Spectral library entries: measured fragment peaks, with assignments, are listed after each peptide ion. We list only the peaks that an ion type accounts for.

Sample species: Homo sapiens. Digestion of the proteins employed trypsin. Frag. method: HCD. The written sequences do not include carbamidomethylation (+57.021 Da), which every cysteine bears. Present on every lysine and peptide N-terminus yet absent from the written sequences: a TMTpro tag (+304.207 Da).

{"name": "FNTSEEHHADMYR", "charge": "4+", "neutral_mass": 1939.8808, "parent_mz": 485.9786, "peakList": [[110.071,1000,"imm(H)"],[120.081,407,"imm(F)"],[136.075,79,"imm(Y)"],[158.092,53,"y1-NH3"],[171.076,75,"int(TS-H2O)"],[175.119,232,"y1"],[181.108,28,"int(HA-CO)"],[189.087,41,"int(TS)"],[209.103,55,"int(HA)"],[217.082,29,"int(SE)"],[239.114,30,"int(EH-CO)"],[247.130,31,"int(HH-CO)"],[249.098,63,"int(EH-H2O)"],[267.109,67,"int(EH)"],[275.125,38,"int(HH)"],[305.215,281,"whole tag"],[321.156,68,"y2-NH3"],[324.130,30,"int(HAD)"],[338.182,54,"y2"],[378.140,51,"int(EEH-H2O)"],[396.150,32,"int(EEH)"],[396.676,155,"y6²⁺"],[424.289,168,"a1"],[452.284,469,"b1"],[465.206,95,"y7²⁺"],[469.222,284,"y3"],[483.182,38,"int(SEEH)"],[520.722,37,"y8-H2O²⁺"],[538.331,46,"a2"],[566.327,243,"b2"],[584.249,189,"y4"],[594.246,25,"y9²⁺"],[594.748,35,"y9²⁺ isotope"],[637.764,42,"y10²⁺"],[638.265,59,"y5-NH3"],[649.363,34,"b3-H2O"],[655.285,383,"y5"],[667.376,31,"b3"],[775.324,36,"y6-NH3"],[792.343,405,"y6"],[929.401,61,"y7"]]}
How sure: confident

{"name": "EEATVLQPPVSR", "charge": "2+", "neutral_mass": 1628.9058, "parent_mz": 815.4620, "peakList": [[112.087,92,"imm(R-NH3)"],[175.119,528,"y1"],[262.151,80,"y2"],[294.181,105,"int(PPV)"],[305.215,153,"whole tag"],[406.263,99,"a1"],[434.258,316,"b1"],[441.246,69,"y4-NH3"],[458.274,78,"y4"],[538.298,716,"y5-NH3"],[555.324,1000,"y5"],[563.299,271,"b2"],[634.337,239,"b3"],[666.358,72,"y6-NH3"],[683.380,174,"y6"],[717.373,146,"b4-H2O"],[735.384,420,"b4"],[796.465,234,"y7"],[806.456,227,"precursor-H2O²⁺"],[834.454,548,"b5"],[895.535,141,"y8"],[947.537,453,"b6"],[996.586,195,"y9"],[1047.598,83,"a7"],[1067.620,427,"y10"],[1075.596,391,"b7"],[1196.661,448,"y11"]]}
How sure: confident

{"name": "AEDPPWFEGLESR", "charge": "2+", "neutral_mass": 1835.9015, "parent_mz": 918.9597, "peakList": [[112.087,33,"imm(R-NH3)"],[120.081,59,"imm(F)"],[158.092,41,"y1-NH3"],[159.091,39,"imm(W)"],[175.119,145,"y1"],[245.124,30,"y2-NH3"],[262.151,193,"y2"],[305.215,101,"whole tag"],[348.257,69,"a1"],[376.253,131,"b1"],[381.192,42,"int(PPW)"],[477.302,33,"a2"],[505.296,97,"b2"],[528.259,45,"int(PPWF)"],[561.298,236,"y5"],[620.321,778,"b3"],[657.302,47,"int(PPWFE)"],[690.339,33,"y6"],[717.379,54,"b4"],[837.406,40,"y7"],[1120.542,50,"y9"],[1199.583,56,"y10-H2O"],[1200.578,231,"y10-NH3"],[1201.571,251,"y10-NH3 isotope"],[1217.591,1000,"y10"]]}
How sure: confident

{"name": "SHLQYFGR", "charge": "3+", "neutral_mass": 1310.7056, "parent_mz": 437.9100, "peakList": [[110.071,1000,"imm(H)"],[112.087,61,"imm(R-NH3)"],[120.081,221,"imm(F)"],[136.075,128,"imm(Y)"],[158.092,131,"y1-NH3"],[175.119,196,"y1"],[215.114,126,"y2-NH3"],[232.140,95,"y2"],[242.152,116,"int(LQ)"],[256.152,42,"b2-H2O²⁺"],[264.134,49,"int(QY-CO)"],[265.157,230,"b2²⁺"],[283.143,98,"int(YF-CO)"],[292.129,38,"int(QY)"],[305.215,107,"whole tag"],[311.139,27,"int(YF)"],[321.699,36,"b3²⁺"],[362.182,127,"y3-NH3"],[364.253,75,"a1"],[379.209,188,"y3"],[385.729,71,"b4²⁺"],[392.248,561,"b1"],[460.740,40,"y7²⁺"],[501.312,204,"a2"],[511.296,105,"b2-H2O"],[525.244,39,"y4-NH3"],[529.307,527,"b2"],[542.271,480,"y4"],[614.395,42,"a3"],[642.390,77,"b3"],[653.303,289,"y5-NH3"],[670.329,503,"y5"],[783.413,309,"y6"],[920.473,60,"y7"]]}
How sure: confident

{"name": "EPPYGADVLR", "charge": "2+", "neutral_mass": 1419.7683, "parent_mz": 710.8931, "peakList": [[136.075,27,"imm(Y)"],[158.092,48,"y1-NH3"],[175.119,278,"y1"],[271.176,45,"y2-NH3"],[288.203,42,"y2"],[305.216,100,"whole tag"],[358.176,34,"int(PPY)"],[387.271,369,"y3"],[406.264,136,"a1"],[415.198,22,"int(PPYG)"],[434.259,441,"b1"],[445.739,23,"y8²⁺"],[485.272,35,"y4-NH3"],[486.233,52,"int(PPYGA)"],[494.266,41,"y9²⁺"],[502.298,21,"y4"],[504.208,42,"int(PYGAD)"],[531.312,65,"b2"],[601.260,244,"int(PPYGAD)"],[610.351,23,"b3-H2O"],[630.356,59,"y6"],[791.428,27,"b4"],[793.419,58,"y7"],[830.439,44,"b5-H2O"],[848.448,25,"b5"],[873.446,21,"y8-NH3"],[890.471,108,"y8"],[969.514,66,"y9-H2O"],[970.499,161,"y9-NH3"],[987.523,1000,"y9"],[1034.511,100,"b7"]]}
How sure: confident

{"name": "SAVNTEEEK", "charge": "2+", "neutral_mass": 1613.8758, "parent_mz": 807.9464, "peakList": [[305.215,572,"whole tag"],[364.252,150,"a1"],[392.247,727,"b1"],[435.291,199,"a2"],[445.275,106,"b2-H2O"],[451.320,758,"y1"],[463.284,1000,"b2"],[534.357,309,"a3"],[562.351,998,"b3"],[580.362,482,"y2"],[648.396,73,"a4"],[676.393,479,"b4"],[691.395,88,"y3-H2O"],[709.406,629,"y3"],[749.449,143,"a5"],[777.441,360,"b5"],[798.941,147,"precursor-H2O²⁺"],[799.435,321,"precursor-NH3²⁺"],[820.437,117,"y4-H2O"],[838.448,352,"y4"],[878.489,152,"a6"],[888.471,134,"b6-H2O"],[906.482,527,"b6"],[939.497,463,"y5"],[1007.532,81,"a7"],[1035.526,728,"b7"],[1053.536,604,"y6"],[1136.579,88,"a8"],[1152.610,340,"y7"],[1164.566,465,"b8"],[1223.648,283,"y8"]]}
How sure: confident